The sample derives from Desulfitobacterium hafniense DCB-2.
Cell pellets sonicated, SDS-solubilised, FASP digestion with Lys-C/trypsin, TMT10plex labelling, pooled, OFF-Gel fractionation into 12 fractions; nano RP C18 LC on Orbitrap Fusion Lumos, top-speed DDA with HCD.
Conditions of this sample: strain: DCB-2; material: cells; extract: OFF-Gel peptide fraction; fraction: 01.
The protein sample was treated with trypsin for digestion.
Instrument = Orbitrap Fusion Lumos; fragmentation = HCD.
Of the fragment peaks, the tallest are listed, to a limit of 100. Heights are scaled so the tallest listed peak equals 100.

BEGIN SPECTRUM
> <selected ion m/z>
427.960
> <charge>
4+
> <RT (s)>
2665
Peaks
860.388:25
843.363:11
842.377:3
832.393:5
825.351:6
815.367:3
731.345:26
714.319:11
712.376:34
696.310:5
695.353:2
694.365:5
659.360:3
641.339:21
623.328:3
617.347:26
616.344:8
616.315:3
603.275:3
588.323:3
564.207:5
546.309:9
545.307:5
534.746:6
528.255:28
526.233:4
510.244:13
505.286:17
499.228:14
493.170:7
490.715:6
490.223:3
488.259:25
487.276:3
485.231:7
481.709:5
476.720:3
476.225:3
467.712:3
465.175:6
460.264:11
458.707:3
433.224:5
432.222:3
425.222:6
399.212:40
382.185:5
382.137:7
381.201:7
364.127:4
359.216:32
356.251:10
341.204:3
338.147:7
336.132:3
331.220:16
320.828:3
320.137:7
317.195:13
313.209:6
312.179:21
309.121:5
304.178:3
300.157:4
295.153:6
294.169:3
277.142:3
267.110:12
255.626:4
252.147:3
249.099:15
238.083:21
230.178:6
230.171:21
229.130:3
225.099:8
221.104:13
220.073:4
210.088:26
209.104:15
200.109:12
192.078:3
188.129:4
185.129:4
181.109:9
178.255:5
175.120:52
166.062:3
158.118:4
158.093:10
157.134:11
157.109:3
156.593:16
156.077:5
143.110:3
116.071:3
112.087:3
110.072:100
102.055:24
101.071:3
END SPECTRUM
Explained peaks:
175.120	y1
312.179	y2
156.593	y2^2
399.212	y3
200.109	y3^2
528.255	y4
641.339	y5
712.376	y6
425.222	y7^2
359.216	b1
488.259	b2
616.315	b3
731.345	b4
860.388	b5
499.228	b6^2
534.746	b7^2
157.109	y1-H2O
158.093	y1-NH3
294.169	y2-H2O
295.153	y2-NH3
381.201	y3-H2O
382.185	y3-NH3
510.244	y4-H2O
255.626	y4-H2O^2
623.328	y5-H2O
694.365	y6-H2O
695.353	y6-NH3
714.319	b4-NH3
842.377	b5-H2O
843.363	b5-NH3
490.223	b6-H2O^2
490.715	b6-NH3^2
526.233	b7-NH3^2
331.220	a1
460.264	a2
588.323	a3
832.393	a5
157.134	internal-AL-CO
181.109	internal-HA-CO
185.129	internal-AL
209.104	internal-HA
225.099	internal-SH
249.099	internal-EH-H2O
267.110	internal-EH
320.137	internal-EHA-H2O
338.147	internal-EHA
364.127	internal-DEH-H2O
382.137	internal-DEH
101.071	imm Q
102.055	imm E
110.072	imm H
112.087	imm R-NH3
230.171	cleaved tag
Sequence: (tmt)-EEQDEHALESHR, probability 99%
Modifications: a TMT 6/10/11-plex tag on the N-terminus
Elemental formula: C67[13C]4H110N21[15N]O27
Calculated mass: 1707.8015 Da
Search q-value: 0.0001
Source protein: Acetyl-CoA acetyltransferase (Dhaf_3545, B8FQA2)
Taxon: Desulfitobacterium hafniense
Precursor neutral mass: 1707.811 Da